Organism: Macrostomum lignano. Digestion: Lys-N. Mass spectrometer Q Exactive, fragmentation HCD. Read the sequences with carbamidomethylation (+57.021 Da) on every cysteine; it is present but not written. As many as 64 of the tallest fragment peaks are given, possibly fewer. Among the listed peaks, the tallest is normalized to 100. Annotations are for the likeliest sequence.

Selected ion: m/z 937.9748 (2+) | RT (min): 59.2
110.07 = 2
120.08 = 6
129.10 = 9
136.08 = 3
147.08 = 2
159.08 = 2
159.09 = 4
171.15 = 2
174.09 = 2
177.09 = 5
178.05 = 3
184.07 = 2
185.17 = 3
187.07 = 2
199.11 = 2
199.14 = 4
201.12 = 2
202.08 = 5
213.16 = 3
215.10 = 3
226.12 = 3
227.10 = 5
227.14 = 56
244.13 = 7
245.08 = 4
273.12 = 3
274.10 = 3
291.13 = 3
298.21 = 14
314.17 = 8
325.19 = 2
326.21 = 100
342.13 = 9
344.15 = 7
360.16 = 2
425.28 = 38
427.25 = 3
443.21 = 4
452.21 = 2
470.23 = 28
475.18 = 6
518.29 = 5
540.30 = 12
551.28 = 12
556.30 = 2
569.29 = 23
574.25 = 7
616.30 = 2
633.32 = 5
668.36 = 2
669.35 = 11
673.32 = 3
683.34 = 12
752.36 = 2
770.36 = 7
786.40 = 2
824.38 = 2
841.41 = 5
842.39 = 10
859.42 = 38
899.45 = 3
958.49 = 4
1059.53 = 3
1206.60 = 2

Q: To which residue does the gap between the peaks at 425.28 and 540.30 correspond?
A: Observed 115.02, residue mass 115.03, matched to aspartate (D).

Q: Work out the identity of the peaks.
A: 177.09 is y2 +SA, 291.13 is y3 +N, 518.29 is y5 +KV, 633.32 is y6 +D, 859.42 is y8 +PE, 958.49 is y9 +V, 1059.53 is y10 +T, 1206.60 is y11 +F, 227.14 is b2 +(+42.01)-AL, 326.21 is b3 +V, 425.28 is b4 +V, 540.30 is b5 +D, 669.35 is b6 +E, 159.08 is y2-H2O, 273.12 is y3-H2O, 274.10 is y3-NH3, 616.30 is y6-NH3, 841.41 is y8-H2O, 842.39 is y8-NH3, 899.45 is b8-H2O, 199.14 is a2, 298.21 is a3, 174.09 is internal NS-CO, 184.07 is internal NS-H2O, 185.17 is internal LV-CO, 199.11 is internal PE-CO, 201.12 is internal TV, 202.08 is internal NS, 213.16 is internal LV, 215.10 is internal VD, 227.10 is internal PE, 244.13 is internal DK, 245.08 is internal DE, 314.17 is internal VVD, 342.13 is internal PED, 344.15 is internal VDE, 427.25 is internal LVVD, 443.21 is internal VVDE, 470.23 is internal PEDK, 569.29 is internal PEDKV, 683.34 is internal PEDKVN, 120.08 is imm(F)

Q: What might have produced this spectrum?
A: (+42.01)-ALVVDEFTVPEDKVNSA
Conf.: 0.99

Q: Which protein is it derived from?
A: EF-hand domain-containing protein (BOX15_Mlig012703g3, A0A267H0I8), residues 36 to 52 (other genes whose proteins hold it: 2).

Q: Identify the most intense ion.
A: The ion b3 accounts for m/z 326.21: the first 3 residues (ALV), charge 1+.